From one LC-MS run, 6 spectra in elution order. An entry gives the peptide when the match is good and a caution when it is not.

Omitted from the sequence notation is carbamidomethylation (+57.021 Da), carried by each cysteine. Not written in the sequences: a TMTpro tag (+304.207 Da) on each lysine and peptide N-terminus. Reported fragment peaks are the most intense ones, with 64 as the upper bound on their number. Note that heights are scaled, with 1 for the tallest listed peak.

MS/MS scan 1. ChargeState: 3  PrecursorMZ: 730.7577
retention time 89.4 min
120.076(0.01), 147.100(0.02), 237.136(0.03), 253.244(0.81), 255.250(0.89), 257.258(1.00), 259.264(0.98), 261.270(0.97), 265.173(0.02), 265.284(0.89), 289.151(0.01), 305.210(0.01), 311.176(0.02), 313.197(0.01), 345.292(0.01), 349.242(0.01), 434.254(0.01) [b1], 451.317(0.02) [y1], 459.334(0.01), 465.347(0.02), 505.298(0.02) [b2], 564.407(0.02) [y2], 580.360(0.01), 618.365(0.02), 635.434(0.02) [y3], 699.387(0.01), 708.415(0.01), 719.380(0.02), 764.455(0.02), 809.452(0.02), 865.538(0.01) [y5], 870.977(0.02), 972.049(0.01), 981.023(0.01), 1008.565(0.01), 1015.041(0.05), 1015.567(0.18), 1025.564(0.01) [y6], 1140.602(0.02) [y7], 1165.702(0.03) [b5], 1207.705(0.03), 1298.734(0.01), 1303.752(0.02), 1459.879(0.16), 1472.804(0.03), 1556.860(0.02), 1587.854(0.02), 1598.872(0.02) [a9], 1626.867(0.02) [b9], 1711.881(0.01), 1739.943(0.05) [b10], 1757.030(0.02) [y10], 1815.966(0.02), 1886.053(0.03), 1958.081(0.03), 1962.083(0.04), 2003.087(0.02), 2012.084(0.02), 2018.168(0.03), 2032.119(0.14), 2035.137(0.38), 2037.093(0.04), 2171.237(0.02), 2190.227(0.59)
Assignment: EAIKDCTEALK
Confidence: good

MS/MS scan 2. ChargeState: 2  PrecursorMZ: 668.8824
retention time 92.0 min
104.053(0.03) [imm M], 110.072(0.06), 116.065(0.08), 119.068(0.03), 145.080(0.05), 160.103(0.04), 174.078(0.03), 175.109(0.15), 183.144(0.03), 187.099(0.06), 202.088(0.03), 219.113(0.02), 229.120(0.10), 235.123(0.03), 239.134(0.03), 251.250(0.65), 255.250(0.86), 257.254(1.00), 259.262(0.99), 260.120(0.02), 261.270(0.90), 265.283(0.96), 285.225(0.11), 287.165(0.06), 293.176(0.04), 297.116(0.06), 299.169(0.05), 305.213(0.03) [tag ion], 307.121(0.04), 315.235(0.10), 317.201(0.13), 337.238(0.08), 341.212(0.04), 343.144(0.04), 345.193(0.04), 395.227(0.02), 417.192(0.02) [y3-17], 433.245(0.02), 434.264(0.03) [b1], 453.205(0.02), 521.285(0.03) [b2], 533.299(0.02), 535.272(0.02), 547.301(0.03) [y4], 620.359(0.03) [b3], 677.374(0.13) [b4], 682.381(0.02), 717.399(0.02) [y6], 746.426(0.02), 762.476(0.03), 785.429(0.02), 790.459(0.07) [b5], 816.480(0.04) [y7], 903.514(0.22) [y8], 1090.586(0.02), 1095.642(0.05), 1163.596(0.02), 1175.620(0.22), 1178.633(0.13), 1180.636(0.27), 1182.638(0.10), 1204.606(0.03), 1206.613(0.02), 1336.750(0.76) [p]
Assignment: ESVGILMQR
Confidence: good

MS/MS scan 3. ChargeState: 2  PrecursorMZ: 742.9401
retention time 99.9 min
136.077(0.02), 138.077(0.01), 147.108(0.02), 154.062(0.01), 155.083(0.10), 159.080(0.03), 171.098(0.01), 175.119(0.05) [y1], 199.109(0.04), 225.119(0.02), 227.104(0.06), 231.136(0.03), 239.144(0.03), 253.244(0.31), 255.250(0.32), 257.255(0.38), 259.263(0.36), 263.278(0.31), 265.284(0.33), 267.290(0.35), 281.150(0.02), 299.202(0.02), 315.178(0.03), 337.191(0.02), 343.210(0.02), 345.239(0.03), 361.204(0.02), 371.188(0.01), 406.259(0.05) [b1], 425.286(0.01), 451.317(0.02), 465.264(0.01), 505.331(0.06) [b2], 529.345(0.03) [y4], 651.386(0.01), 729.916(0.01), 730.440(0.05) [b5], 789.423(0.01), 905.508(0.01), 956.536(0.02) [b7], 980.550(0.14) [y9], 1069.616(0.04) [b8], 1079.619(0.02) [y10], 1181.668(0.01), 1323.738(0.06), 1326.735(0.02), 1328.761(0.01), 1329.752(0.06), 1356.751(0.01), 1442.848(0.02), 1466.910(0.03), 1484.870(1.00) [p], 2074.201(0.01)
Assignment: TVPGAPELLQR
Confidence: good

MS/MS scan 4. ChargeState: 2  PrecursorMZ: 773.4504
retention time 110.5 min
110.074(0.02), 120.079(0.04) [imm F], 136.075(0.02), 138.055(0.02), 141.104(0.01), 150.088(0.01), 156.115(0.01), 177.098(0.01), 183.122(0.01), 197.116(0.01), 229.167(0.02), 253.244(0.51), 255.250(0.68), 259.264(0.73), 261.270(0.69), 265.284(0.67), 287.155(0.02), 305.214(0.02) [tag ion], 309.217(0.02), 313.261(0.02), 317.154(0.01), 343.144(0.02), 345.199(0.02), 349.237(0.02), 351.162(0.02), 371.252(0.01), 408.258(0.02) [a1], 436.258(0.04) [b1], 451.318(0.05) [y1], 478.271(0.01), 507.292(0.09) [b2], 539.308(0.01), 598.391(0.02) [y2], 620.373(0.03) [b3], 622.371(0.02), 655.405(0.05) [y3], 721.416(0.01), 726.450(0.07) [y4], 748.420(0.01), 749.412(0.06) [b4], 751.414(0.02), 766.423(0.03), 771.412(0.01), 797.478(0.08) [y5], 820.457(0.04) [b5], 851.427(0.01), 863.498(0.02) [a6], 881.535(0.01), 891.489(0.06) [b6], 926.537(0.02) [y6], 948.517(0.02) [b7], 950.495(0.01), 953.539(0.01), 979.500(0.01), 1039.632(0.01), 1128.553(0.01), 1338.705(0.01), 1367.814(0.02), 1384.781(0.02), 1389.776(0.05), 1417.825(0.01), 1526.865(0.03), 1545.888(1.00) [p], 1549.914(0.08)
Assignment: MAIEAAGFK
Confidence: good

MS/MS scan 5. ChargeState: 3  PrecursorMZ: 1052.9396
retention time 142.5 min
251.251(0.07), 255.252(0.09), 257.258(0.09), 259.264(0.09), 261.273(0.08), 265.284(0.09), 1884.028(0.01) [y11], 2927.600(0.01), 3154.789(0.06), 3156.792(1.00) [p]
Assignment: TIGTGVVIDIPAMTEEDKNIK
Confidence: tentative

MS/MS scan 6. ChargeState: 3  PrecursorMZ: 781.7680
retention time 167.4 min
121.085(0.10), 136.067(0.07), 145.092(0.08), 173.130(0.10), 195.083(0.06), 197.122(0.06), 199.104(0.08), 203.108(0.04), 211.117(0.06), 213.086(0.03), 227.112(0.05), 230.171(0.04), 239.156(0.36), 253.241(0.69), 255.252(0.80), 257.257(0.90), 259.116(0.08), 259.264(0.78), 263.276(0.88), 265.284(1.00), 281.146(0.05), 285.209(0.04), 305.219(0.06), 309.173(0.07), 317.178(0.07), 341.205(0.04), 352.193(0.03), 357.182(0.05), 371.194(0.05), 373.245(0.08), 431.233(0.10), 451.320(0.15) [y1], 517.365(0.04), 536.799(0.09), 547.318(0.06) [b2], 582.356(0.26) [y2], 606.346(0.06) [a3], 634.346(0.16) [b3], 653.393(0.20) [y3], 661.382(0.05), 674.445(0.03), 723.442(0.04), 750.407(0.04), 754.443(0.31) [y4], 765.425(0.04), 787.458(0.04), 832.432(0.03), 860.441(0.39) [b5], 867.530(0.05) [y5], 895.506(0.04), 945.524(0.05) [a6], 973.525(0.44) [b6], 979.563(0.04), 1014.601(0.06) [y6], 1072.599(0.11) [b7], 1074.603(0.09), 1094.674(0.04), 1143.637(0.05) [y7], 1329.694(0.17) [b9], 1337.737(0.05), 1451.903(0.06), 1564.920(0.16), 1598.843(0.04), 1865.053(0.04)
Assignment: NQSPEIVQEFLTAMK
Confidence: firm

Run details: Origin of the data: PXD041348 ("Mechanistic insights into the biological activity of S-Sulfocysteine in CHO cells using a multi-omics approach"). Source species: Cricetulus griseus. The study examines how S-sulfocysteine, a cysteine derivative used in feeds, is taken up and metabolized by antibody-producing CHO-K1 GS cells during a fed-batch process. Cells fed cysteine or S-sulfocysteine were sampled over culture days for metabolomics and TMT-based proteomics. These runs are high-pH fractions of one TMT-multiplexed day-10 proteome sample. Protein cleavage by trypsin. Instrument of acquisition: timsTOF Pro.